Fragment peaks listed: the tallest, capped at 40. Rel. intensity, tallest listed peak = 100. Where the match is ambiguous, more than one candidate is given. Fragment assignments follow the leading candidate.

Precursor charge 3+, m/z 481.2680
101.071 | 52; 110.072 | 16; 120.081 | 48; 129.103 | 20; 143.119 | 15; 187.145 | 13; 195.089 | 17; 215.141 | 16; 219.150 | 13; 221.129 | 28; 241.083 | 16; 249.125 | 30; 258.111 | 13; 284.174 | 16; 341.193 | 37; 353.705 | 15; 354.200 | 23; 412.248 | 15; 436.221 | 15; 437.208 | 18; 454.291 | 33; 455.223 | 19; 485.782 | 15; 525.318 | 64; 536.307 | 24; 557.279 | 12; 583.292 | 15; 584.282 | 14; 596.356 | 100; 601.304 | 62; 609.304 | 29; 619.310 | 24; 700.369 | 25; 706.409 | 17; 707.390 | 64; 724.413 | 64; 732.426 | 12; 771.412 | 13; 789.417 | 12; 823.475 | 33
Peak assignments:
- y2, 284.174
- y3, 341.193
- y5, 525.318
- y6, 596.356
- y7, 724.413
- y8, 823.475
- y8²⁺, 412.248
- y9²⁺, 485.782
- y10²⁺, 536.307
- b2, 258.111
- b5, 619.310
- y1-H2O, 129.103
- y7-NH3, 707.390
- y7-NH3²⁺, 354.200
- b2-NH3, 241.083
- b4-NH3, 455.223
- b5-H2O, 601.304
- b6-H2O, 700.369
- a1, 101.071
- internal-IT-CO, 187.145
- internal-GH, 195.089
- internal-IT, 215.141
- internal-TF-CO, 221.129
- internal-TF, 249.125
- H immonium, 110.072
- F immonium, 120.081
Suggested sequence: QEITFVQAALGHK
P(correct): 99%
Mods: none | Chemical formula: C65H104N18O19 | Share of listed intensity explained: 78% | Bond coverage: 9 of 12 | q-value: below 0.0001

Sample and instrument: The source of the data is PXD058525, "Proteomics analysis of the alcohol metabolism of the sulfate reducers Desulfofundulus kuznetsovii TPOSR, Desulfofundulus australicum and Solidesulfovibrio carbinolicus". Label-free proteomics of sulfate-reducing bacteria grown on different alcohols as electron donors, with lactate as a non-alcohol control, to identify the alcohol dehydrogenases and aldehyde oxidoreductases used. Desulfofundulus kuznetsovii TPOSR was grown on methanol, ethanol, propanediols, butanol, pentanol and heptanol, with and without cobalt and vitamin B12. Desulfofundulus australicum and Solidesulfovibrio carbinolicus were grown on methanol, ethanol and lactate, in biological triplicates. Experimental condition: material: cells; genotype: wild type; treatment: electron donor: methanol; dose: 20 mM; medium: sulfate basal medium with cobalt and vitamin B12; time: mid-exponential phase. Protease used: trypsin. Run on Orbitrap Exploris 480, fragmented with HCD.